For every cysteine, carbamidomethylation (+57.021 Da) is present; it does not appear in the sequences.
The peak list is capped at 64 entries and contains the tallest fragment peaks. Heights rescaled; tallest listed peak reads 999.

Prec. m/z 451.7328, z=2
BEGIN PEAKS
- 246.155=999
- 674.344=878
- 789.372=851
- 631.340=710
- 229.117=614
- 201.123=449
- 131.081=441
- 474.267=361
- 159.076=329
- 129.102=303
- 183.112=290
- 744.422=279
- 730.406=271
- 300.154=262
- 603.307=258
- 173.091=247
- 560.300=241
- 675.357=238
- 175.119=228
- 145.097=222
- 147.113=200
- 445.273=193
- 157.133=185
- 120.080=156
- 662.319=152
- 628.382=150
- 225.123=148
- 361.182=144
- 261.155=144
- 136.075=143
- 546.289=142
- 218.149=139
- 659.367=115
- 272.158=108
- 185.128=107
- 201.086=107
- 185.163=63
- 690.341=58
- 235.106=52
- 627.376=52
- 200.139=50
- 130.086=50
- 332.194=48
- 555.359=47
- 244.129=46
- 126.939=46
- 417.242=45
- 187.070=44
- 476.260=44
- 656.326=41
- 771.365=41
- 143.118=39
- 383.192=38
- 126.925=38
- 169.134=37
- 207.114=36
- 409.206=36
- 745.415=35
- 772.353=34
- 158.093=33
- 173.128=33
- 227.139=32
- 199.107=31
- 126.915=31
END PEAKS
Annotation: {"246.155": "y2+", "674.344": "y6+", "789.372": "y7+", "229.117": "b2+", "201.123": "a2+", "474.267": "y4+", "159.076": "int DA-CO", "300.154": "b3+", "603.307": "y5+", "173.091": "int AE-CO", "175.119": "y1+", "361.182": "y3+", "272.158": "a3+", "201.086": "int AE", "187.070": "int DA", "771.365": "y7-H2O+", "158.093": "y1-NH3+"}
Sequence: LDAELDAR, probability 0.99
Chemical formula: C37H63N11O15; Intensity explained: 50%; Species: Stylophora pistillata; Precursor neutral mass: 901.451 Da; Residues whose order the peaks leave open: none

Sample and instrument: The sample was obtained from Stylophora pistillata. Sample conditions: material: whole body tissue; treatment: seawater pCO2 ~940 ppm; time: 62 days; medium: seawater at 28 C; method: Q Exactive HF, label-free. The protease used was trypsin. Fragmentation used: HCD.